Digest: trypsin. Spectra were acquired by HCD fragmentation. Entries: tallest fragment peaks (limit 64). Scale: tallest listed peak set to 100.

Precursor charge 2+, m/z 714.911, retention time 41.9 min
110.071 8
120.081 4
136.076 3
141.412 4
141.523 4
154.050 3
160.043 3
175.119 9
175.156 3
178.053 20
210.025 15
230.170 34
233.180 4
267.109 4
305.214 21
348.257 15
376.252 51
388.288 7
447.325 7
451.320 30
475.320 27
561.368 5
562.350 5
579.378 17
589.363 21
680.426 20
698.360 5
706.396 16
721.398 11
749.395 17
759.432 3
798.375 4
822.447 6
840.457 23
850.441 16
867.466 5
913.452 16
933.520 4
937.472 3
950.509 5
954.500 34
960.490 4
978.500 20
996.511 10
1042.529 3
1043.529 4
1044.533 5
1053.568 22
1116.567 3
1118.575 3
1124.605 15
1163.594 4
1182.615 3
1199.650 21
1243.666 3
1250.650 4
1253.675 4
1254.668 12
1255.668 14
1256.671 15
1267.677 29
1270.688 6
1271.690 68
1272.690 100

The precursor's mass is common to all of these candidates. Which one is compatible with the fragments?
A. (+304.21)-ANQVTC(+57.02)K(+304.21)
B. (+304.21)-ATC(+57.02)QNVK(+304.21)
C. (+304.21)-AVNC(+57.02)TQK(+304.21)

(C)
Per candidate, the matched b and y ions number 4 for A, 4 for B and 12 for C.

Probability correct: 99%
Explained peaks:
| m/z | ion |
|---|---|
| 376.25 | b1 |
| 954.50 | y5 |
| 451.32 | y1 |
| 475.32 | b2 |
| 840.46 | y4 |
| 1053.57 | y6 |
| 305.21 | tag ion |
| 589.36 | b3 |
| 680.43 | y3 |
| 978.50 | b6 |
| 579.38 | y2 |
| 749.40 | b4 |
| 850.44 | b5 |
| 706.40 | precursor-NH3²⁺ |
| 348.26 | a1 |
| 721.40 | a4 |
| 447.33 | a2 |
| 822.45 | y4-H2O |
| 950.51 | a6 |
| 562.35 | y2-NH3 |
| 561.37 | a3 |
| 960.49 | b6-H2O |
| 937.47 | y5-NH3 |